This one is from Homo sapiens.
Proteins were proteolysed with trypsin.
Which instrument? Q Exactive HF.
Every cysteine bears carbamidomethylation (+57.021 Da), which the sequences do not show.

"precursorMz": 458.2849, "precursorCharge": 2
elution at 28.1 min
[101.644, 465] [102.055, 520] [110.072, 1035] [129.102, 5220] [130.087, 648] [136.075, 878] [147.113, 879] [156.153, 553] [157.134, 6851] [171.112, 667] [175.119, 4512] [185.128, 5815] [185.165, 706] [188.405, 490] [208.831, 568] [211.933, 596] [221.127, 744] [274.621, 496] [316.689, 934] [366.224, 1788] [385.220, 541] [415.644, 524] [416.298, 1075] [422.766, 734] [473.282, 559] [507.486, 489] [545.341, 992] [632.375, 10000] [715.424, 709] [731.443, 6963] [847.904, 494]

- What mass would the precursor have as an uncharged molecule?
  That works out to 914.555 Da: (m/z − 1.00728) × 2.

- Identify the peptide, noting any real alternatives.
  ALVSEKLR
How sure: secure, 99%
Competing matches: none in contention

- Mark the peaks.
  y1 175.119; y3 416.298; y4 545.341; y5 632.375; y5++ 316.689; y6 731.443; y6++ 366.224; y7++ 422.766; b2 185.128; a2 157.134; imm(E) 102.055

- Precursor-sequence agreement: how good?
  The calculated m/z comes out at 458.2847, for an error of +0.4 ppm.